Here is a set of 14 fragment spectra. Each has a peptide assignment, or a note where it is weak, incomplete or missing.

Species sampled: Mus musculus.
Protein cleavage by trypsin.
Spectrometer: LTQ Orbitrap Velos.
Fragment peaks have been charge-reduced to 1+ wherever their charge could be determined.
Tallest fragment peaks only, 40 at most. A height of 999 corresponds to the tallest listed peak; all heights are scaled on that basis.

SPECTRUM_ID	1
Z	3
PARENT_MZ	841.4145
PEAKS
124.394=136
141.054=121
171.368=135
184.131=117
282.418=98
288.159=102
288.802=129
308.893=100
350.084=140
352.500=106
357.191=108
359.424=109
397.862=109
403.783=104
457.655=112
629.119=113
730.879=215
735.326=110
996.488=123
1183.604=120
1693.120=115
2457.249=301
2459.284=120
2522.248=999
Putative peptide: [+229.1629]-SENK[+229.1629]NEGQDAMM[+15.9949]YC[+71.0371]K[+229.1629] 35% / [+229.1629]-SENK[+229.1629]NEGQDAM[+15.9949]MYC[+71.0371]K[+229.1629] 25%
The site of the modification is ambiguous.
Neutral mass: 2521.222 Da
Fragment ions for the first candidate:
730.879  b9^2
357.191  y3^2

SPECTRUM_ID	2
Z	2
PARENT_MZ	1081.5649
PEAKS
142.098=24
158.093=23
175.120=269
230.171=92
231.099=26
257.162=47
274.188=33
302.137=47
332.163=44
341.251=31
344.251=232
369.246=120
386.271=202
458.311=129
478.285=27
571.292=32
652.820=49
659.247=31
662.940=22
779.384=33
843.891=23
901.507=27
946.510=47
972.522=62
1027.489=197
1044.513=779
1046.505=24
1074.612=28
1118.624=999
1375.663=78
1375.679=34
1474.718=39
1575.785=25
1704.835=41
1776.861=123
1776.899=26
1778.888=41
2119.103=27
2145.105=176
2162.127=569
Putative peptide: [+229.1629]-RPSANC[+71.0371]DPYAVTEAIVR 99%
Modifications: a TMT 6/10/11-plex tag on the N-terminus and propionamide on C6 | Monoisotopic mass: 2161.1153 Da | Neutral mass: 2161.115 Da | Residues whose order the peaks leave open: P2-D7, A14-I15
Fragment ions:
1118.624  y10
1044.513  b7
2162.127  parent
175.120  y1
386.271  b1
1027.489  b7-17
458.311  y4
1776.861  y16
230.171  intact tag
1375.663  b10
652.820  b9^2
257.162  y2-17
302.137  internal-TEA
332.163  internal-PYA
1704.835  b13
1474.718  b11
274.188  y2
779.384  b12-18^2
571.292  b8^2
659.247  internal-PSANC[+71.0371]D
231.099  internal-TE
1575.785  b12
158.093  y1-17

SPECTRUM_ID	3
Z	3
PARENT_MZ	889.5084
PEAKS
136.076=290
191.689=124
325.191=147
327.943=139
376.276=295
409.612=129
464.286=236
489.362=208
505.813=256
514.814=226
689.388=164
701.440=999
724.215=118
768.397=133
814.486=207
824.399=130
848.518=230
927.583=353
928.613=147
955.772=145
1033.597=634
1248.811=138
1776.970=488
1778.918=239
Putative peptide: [+229.1629]-LVDGSLLTLDTYLGQFPDIK[+229.1629] 90%
Modifications: a TMT 6/10/11-plex tag on the N-terminus and a TMT 6/10/11-plex tag on K20 | Monoisotopic mass: 2665.4984 Da | Neutral mass: 2665.503 Da | Residues whose order the peaks leave open: L1-L6, T8-L13, G14-Q15, P17-D18
Fragment ions:
701.440  y4
1033.597  y7
927.583  b7
376.276  y1
136.076  imm Y
848.518  y5
489.362  y2
814.486  b6

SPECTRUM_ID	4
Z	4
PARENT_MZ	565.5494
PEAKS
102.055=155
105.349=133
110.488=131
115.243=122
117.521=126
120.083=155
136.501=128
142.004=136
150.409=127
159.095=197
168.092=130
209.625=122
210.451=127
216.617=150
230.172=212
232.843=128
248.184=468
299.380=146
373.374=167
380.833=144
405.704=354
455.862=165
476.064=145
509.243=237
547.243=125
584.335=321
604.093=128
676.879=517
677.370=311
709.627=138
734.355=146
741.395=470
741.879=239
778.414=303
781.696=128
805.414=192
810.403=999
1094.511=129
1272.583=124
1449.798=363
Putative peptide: [+229.1629]-FSWGAEGQK[+229.1629]PGFGYGGR 90%
Modifications: a TMT 6/10/11-plex tag on the N-terminus and a TMT 6/10/11-plex tag on K9 | Monoisotopic mass: 2258.1638 Da | Neutral mass: 2258.168 Da | Residues whose order the peaks leave open: F1-W3, G4-A5, G7-Q8, P10-F12, G13-R17
Fragment ions:
810.403  y8
676.879  y11^2
741.395  y12^2
1449.798  b9
405.704  y8^2
584.335  y9^2
778.414  b5
509.243  y5
230.172  intact tag
159.095  imm W
805.414  y14^2
120.083  imm F
102.055  imm E

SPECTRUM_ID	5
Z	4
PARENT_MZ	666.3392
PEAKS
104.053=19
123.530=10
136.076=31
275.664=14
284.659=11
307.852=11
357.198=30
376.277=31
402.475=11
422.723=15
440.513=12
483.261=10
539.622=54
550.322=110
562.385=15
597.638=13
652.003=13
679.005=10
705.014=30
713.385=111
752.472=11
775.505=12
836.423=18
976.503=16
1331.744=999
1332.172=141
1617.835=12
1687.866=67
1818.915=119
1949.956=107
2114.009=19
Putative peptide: [+229.1629]-RSENK[+229.1629]NEGQDAMMYC[+71.0371]K[+229.1629] 90%
Modifications: a TMT 6/10/11-plex tag on the N-terminus, a TMT 6/10/11-plex tag on K5, propionamide on C15 and a TMT 6/10/11-plex tag on K16 | Monoisotopic mass: 2661.3282 Da | Organism: Mus musculus | Neutral mass: 2661.328 Da | Residues whose order the peaks leave open: R1-D10
Fragment ions:
1818.915  b12
713.385  y3
550.322  y2
1949.956  b13
1687.866  b11
539.622  b10^3
136.076  imm Y
376.277  y1
357.198  y3^2
705.014  b14^3
104.053  imm M
422.723  y4^2
275.664  y2^2

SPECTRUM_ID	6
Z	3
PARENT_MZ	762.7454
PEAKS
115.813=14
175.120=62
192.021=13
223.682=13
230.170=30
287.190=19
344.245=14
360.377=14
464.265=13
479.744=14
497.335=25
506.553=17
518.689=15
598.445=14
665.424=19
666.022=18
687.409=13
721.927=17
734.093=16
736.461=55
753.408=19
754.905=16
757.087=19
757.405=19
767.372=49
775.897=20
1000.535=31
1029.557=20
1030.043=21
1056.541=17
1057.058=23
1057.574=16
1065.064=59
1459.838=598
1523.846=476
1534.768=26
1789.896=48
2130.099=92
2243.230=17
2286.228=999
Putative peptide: [+229.1629]-GPLPAAPPTAPERQPSWER 90%
Modifications: a TMT 6/10/11-plex tag on the N-terminus | Monoisotopic mass: 2285.2120 Da | Organism: Mus musculus | Neutral mass: 2285.214 Da | Residues whose order the peaks leave open: P2-L3, P4-A5, P7-E12, R13-E18
Fragment ions:
2286.228  parent
175.120  y1
736.461  b6
767.372  y13-17^2
1789.896  y16
1000.535  y18^2
230.170  intact tag
497.335  b3
775.897  y13^2
287.190  b1
757.087  parent-17^3
665.424  b5
1056.541  b18^2
479.744  y7^2

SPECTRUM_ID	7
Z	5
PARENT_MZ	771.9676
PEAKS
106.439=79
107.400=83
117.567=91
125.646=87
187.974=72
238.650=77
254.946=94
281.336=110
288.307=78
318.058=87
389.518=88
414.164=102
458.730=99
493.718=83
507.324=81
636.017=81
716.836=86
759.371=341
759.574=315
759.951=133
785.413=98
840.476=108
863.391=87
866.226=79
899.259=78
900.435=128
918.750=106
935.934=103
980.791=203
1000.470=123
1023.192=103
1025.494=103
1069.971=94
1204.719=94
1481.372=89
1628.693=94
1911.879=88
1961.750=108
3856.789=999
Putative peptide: [+229.1629]-M[+15.9949]TVAHMWFDNQIHEADTTEDQSGATFDK[+229.1629]R 55%
Neutral mass: 3854.802 Da
Fragment ions:
980.791  y23^3
900.435  y14^2
1000.470  y16^2
918.750  y22^3
935.934  y15^2
458.730  b6^2
785.413  b5

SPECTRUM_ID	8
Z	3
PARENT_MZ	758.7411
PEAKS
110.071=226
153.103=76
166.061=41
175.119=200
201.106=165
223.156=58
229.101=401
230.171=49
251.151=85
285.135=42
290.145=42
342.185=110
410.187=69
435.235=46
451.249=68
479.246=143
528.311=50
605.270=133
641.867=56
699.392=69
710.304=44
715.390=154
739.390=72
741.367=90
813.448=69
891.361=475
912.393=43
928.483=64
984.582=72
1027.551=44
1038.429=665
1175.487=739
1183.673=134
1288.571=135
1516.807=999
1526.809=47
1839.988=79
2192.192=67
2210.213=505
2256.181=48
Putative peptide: [+229.1629]-RLQQTQAQVDEVVDIM[+15.9949]R 90%
Modifications: a TMT 6/10/11-plex tag on the N-terminus and oxidation on M16 | Monoisotopic mass: 2273.2001 Da | Organism: Mus musculus | Neutral mass: 2273.201 Da | Residues whose order the peaks leave open: R1-Q6, V13-D14, I15-M16
Fragment ions:
175.119  y1
1183.673  b8
1839.988  b14
984.582  b6
699.392  b10^2
813.448  b12^2
641.867  b9^2
528.311  b7^2
230.171  intact tag
1526.809  b11
435.235  y3

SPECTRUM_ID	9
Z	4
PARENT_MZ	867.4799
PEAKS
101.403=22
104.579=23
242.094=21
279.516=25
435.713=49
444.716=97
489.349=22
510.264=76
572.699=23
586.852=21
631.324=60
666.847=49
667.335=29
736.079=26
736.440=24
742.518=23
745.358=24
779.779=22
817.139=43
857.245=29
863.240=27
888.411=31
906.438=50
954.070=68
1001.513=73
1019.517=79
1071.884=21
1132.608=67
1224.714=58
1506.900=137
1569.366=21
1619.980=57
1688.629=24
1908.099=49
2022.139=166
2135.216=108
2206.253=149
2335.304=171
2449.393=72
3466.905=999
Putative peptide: [+229.1629]-DGSASGTTLLEALDC[+71.0371]ILPPTRPTDK[+229.1629]PLR 90%
Modifications: a TMT 6/10/11-plex tag on the N-terminus, propionamide on C15 and a TMT 6/10/11-plex tag on K25 | Monoisotopic mass: 3465.8907 Da | Organism: Mus musculus | Neutral mass: 3465.890 Da | Residues whose order the peaks leave open: D1-T8, C15-I16, P18-D24, K25-R28
Fragment ions:
3466.905  parent
2335.304  y18
2022.139  y15
2206.253  y17
1506.900  y11
2135.216  y16
1019.517  b9
1001.513  b9-18
954.070  y14^2
1132.608  b10
1224.714  y19^2
1619.980  y12
906.438  b8
888.411  b8-18
863.240  parent-17^4
736.079  y17^3
742.518  y4

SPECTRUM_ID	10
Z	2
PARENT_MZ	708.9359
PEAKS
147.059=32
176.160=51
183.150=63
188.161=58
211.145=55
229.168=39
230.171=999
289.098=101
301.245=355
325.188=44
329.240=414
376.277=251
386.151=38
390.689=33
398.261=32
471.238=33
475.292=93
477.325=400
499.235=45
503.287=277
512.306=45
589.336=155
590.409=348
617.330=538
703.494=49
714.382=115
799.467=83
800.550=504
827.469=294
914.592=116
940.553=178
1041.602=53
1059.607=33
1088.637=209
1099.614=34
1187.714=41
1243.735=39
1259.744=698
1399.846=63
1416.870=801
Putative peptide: [+229.1629]-VC[+71.0371]NPIITK[+229.1629] 99%
Modifications: a TMT 6/10/11-plex tag on the N-terminus, propionamide on C2 and a TMT 6/10/11-plex tag on K8 | Monoisotopic mass: 1415.8576 Da | Organism: Mus musculus | Neutral mass: 1415.857 Da | Residues whose order the peaks leave open: none
Fragment ions:
230.171  intact tag
1416.870  parent
617.330  b3
800.550  y5
329.240  b1
477.325  y2
301.245  a1
590.409  y3
827.469  b5
503.287  b2
376.277  y1
1088.637  y7
940.553  b6
589.336  a3
914.592  y6
714.382  b4
289.098  internal-C[+71.0371]N
475.292  a2
183.150  internal-PI-28
211.145  internal-PI
1041.602  b7
703.494  y4
499.235  internal-C[+71.0371]NPI
325.188  internal-NPI
386.151  internal-C[+71.0371]NP

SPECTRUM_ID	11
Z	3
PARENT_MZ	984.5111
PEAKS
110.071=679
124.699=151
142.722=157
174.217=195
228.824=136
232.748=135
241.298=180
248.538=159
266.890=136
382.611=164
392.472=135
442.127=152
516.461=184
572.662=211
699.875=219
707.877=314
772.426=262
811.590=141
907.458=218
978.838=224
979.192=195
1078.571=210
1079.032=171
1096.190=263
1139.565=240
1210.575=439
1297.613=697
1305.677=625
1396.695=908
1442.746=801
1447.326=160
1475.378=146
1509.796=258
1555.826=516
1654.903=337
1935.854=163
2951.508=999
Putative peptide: [+229.1629]-LTTPTYGDLNHLVSATMSGVTTC[+71.0371]LR 90%
Modifications: a TMT 6/10/11-plex tag on the N-terminus and propionamide on C23 | Monoisotopic mass: 2950.5095 Da | Neutral mass: 2950.511 Da | Residues whose order the peaks leave open: L1-D8, L9-N10, T16-M17, S18-R25
Fragment ions:
2951.508  parent
1396.695  y13
1442.746  b11
1297.613  y12
110.071  imm H
1305.677  b10
1555.826  b12
1210.575  y11
1654.903  b13
1509.796  y14
1139.565  y10
978.838  parent-17^3
907.458  y8
1078.571  b8

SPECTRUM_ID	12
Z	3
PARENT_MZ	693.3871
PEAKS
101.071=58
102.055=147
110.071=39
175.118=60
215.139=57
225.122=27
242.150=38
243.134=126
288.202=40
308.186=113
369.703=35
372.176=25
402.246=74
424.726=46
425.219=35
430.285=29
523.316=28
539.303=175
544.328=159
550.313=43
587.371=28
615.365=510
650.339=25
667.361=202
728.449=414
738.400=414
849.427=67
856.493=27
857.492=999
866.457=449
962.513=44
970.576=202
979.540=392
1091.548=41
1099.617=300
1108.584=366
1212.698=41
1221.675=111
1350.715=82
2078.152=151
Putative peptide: [+229.1629]-TVNALEIELQAQHNLR 99%
Modifications: a TMT 6/10/11-plex tag on the N-terminus | Monoisotopic mass: 2077.1483 Da | Neutral mass: 2077.139 Da | Residues whose order the peaks leave open: T1-V2
Fragment ions:
857.492  b6
615.365  b4
866.457  y7
728.449  b5
738.400  y6
979.540  y8
1108.584  y9
1099.617  b8
970.576  b7
667.361  y5
539.303  y4
544.328  b3
2078.152  parent
102.055  imm E
243.134  internal-LE
1221.675  y10
1350.715  y11
402.246  y3
849.427  y7-17
175.118  y1
101.071  imm Q
215.139  internal-LE-28
962.513  y8-17
1091.548  y9-17
1212.698  b9
288.202  y2
110.071  imm H
242.150  internal-LQ
369.703  y6^2
425.219  y7-17^2
430.285  b2
587.371  a4
225.122  internal-LE-18
650.339  y5-17
372.176  internal-EIE

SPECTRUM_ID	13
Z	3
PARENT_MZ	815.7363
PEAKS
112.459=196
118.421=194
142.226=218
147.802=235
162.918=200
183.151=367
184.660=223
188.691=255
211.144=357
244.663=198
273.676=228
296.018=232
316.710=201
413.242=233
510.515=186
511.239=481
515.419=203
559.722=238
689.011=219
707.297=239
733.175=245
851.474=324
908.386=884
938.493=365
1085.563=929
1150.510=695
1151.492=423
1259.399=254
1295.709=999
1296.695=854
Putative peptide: [+229.1629]-C[+71.0371]C[+71.0371]ESNLEPLFSGYIETLR 90%
Modifications: a TMT 6/10/11-plex tag on the N-terminus, propionamide on C1 and propionamide on C2 | Monoisotopic mass: 2444.1919 Da | Neutral mass: 2444.187 Da | Residues whose order the peaks leave open: C1-E3, S4-N5, L6-E7, P8-L9, G12-R18
Fragment ions:
1295.709  y11
1085.563  y9
908.386  b5
1150.510  b7
183.151  internal-PL-28
938.493  y8
211.144  internal-PL
851.474  y7
707.297  b3

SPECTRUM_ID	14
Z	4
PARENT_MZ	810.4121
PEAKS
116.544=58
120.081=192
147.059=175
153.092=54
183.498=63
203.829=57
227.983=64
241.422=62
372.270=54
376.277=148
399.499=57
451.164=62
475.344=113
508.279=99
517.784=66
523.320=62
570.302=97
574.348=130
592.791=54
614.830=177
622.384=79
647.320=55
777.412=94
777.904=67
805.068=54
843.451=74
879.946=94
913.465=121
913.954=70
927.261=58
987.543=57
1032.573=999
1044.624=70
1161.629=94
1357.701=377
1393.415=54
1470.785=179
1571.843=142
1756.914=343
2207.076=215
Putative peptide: [+229.1629]-AYHEQLSVAEITNAC[+71.0371]FEPANQM[+15.9949]VK[+229.1629] 90%
Modifications: a TMT 6/10/11-plex tag on the N-terminus, propionamide on C15, oxidation on M22 and a TMT 6/10/11-plex tag on K24 | Monoisotopic mass: 3237.6204 Da | Neutral mass: 3237.619 Da | Residues whose order the peaks leave open: A1-A9, C15-F16, P18-Q21
Fragment ions:
1032.573  y7
1357.701  b10
1756.914  b14
2207.076  b17
120.081  imm F
1470.785  b11
614.830  b9^2
376.277  y1
1571.843  b12
475.344  y2
508.279  y7-17^2
570.302  b8-18^2
1161.629  y8
777.412  b12-18^2
622.384  y3
843.451  b13^2
777.904  b12-17^2
451.164  internal-C[+71.0371]FE